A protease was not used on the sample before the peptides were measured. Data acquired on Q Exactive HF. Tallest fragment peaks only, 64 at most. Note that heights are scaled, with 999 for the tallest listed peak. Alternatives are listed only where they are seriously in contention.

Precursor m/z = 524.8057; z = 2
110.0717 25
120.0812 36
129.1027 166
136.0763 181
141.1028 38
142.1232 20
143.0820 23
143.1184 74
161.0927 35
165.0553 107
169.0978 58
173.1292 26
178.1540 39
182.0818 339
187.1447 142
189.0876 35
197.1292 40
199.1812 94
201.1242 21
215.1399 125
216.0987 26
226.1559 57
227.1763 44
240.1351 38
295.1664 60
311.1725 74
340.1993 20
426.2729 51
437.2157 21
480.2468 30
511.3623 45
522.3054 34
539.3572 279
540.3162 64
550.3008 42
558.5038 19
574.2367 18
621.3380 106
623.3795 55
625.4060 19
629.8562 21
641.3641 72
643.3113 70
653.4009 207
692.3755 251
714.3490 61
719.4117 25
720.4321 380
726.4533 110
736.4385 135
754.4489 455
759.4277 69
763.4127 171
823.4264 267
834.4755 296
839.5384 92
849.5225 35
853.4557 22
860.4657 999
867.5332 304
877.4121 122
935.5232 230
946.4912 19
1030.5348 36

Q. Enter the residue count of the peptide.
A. A total of 9 residues.

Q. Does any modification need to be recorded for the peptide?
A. No.

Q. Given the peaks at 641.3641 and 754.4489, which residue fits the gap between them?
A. Gap of 113.0848 observed, consistent with residue mass 113.0841 for leucine or isoleucine (L/I).

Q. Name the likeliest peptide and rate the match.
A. ITNPKSLLY
Est. probability: 99%
Alternative assignments: -

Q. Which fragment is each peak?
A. 754.4489 b7; 720.4321 y6; 182.0818 y1; 867.5332 b8; 834.4755 y7; 539.3572 internal PKSLL; 935.5232 y8; 136.0763 Y immonium; 187.1447 a2; 736.4385 b7-H2O; 215.1399 b2; 726.4533 a7; 199.1812 internal LL-CO; 839.5384 a8; 311.1725 b3-H2O; 641.3641 b6; 295.1664 y2; 226.1559 internal PK; 623.3795 y5; 426.2729 internal PKSL; 227.1763 internal LL; 197.1292 b2-H2O; 849.5225 b8-H2O; 173.1292 internal SL-CO; 216.0987 internal TN; 201.1242 internal SL; 340.1993 internal NPK
Likely co-fragmented peptide: GIYAYGFEK, 2+, precursor 524.26. Ions: 480.2468 y4; 643.3113 y5; 714.3490 y6; 877.4121 y7